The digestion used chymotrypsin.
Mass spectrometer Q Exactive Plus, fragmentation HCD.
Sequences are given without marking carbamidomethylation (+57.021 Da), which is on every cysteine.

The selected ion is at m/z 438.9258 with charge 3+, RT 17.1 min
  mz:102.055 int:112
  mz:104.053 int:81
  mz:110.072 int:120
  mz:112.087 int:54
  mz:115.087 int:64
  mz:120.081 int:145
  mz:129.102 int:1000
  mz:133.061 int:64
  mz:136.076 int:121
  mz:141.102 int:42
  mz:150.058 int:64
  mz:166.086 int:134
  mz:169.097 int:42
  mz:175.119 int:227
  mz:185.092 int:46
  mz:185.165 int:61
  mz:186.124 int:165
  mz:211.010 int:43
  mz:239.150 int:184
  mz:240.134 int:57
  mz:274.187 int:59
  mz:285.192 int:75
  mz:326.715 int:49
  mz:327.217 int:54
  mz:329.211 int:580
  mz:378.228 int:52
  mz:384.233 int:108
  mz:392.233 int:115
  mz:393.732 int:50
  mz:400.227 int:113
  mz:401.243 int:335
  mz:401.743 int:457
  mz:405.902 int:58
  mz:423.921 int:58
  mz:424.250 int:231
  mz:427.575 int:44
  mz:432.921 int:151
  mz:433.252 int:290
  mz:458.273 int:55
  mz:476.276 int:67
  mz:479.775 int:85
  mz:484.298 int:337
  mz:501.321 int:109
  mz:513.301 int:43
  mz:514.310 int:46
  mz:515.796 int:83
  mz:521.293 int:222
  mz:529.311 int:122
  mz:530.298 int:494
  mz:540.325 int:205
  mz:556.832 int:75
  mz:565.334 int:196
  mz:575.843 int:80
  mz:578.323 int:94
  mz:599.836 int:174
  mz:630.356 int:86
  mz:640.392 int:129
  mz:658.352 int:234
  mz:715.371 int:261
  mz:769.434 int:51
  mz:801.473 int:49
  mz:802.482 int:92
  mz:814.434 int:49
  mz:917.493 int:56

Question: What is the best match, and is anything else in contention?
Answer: {"VRTTAEGVARVR": 0.99}

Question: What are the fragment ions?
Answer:
ion	m/z
Imm-E	102.06
Imm-R-17	112.09
y1	175.12
b2-17	239.15
y2	274.19
y6^2	329.21
internal-GVAR	384.23
y7^2	393.73
y11^3	405.90
p-18^3	432.92
p-17^3	433.25
b4	458.27
y9^2	479.78
y4-17	484.30
y4	501.32
b10^2	521.29
b5	529.31
y10^2	530.30
y11-17^2	599.84
a6	630.36
y6-17	640.39
b6	658.35
b7	715.37
y7-17	769.43
b8	814.43